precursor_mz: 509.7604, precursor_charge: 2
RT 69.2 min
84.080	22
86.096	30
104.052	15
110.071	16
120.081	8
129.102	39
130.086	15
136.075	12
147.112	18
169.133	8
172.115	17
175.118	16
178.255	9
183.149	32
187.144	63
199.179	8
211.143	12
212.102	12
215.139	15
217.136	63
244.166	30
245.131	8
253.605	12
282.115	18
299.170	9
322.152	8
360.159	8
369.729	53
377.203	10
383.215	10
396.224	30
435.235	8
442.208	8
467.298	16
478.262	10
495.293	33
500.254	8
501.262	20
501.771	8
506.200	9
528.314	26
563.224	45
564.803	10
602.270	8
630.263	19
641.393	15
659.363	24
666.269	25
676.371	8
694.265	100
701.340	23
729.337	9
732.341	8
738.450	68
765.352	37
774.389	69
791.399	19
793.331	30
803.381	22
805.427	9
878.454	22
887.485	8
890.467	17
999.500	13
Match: MIDYLHAR (98%)
Mods: none
Calculated mass: 1017.5066 Da
Matched intensity: 20%
Bonds covered: 4 of 7
Neutral mass: 1017.506 Da
Order not shown by the fragments: M1-I2, Y4-L5, H6-A7
Fragment ions: {"imm. L/I": 86.096, "imm. M": 104.052, "imm. H": 110.071, "imm. Y": 136.075, "y1": 175.118, "a2": 217.136, "b2": 245.131, "b3": 360.159, "y3": 383.215, "y7-H2O^2": 435.235, "y5": 659.363, "y6": 774.389}

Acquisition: Experimental condition: organism: Saccharomyces cerevisiae. Digestion of the proteins employed trypsin. Acquired with HCD fragmentation.